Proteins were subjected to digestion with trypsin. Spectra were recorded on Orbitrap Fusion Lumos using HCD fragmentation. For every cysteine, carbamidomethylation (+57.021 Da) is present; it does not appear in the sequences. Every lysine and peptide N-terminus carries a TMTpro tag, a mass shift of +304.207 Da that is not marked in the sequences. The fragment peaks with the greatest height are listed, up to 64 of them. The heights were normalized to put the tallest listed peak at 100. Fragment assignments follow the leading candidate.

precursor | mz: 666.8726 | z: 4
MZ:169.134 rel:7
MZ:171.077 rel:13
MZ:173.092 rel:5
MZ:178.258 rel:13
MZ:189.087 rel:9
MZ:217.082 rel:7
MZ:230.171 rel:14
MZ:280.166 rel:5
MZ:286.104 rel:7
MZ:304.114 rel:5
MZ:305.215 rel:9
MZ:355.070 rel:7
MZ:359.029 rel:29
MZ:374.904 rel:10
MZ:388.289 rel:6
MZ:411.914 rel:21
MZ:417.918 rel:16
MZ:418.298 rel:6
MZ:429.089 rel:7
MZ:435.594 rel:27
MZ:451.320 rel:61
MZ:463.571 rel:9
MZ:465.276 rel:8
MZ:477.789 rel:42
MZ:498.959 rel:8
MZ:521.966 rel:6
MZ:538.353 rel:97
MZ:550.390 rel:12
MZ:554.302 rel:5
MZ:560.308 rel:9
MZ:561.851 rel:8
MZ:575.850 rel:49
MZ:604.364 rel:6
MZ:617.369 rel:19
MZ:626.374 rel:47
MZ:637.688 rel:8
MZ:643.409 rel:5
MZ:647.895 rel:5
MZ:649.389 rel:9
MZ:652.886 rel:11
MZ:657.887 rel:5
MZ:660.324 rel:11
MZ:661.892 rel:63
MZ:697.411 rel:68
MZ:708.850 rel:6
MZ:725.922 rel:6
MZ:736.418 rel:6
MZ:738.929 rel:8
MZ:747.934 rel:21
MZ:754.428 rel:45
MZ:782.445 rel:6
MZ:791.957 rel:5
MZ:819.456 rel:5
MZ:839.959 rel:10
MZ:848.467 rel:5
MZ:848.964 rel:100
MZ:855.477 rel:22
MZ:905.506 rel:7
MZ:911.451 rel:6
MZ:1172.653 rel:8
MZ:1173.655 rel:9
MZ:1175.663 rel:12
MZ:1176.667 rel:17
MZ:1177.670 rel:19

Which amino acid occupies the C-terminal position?
Lysine, K.

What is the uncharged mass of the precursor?
The neutral mass is 2663.461 Da, from (m/z − 1.00728) × 4.

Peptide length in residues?
17 amino acid residues.

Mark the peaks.
y1 (451.32), y2 (538.35), y4 (754.43), y5 (855.48), b3^2+ (477.79), b5^2+ (575.85), b6^2+ (626.37), b7^2+ (661.89), b8^2+ (697.41), b9^2+ (747.93), b11^2+ (848.96), b12^2+ (905.51), y3-18 (649.39), y4-18 (736.42), b6-18^2+ (617.37), b7-18^2+ (652.89), b9-18^2+ (738.93), b10-18^2+ (782.45), b11-18^2+ (839.96), TS-18 internal (171.08), TA internal (173.09), TS internal (189.09), SE internal (217.08), TSD-18 internal (286.10), TSD internal (304.11), cleaved tag (305.22)

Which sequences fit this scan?
KGCPVTAATSDLTSESK (confidence 99%)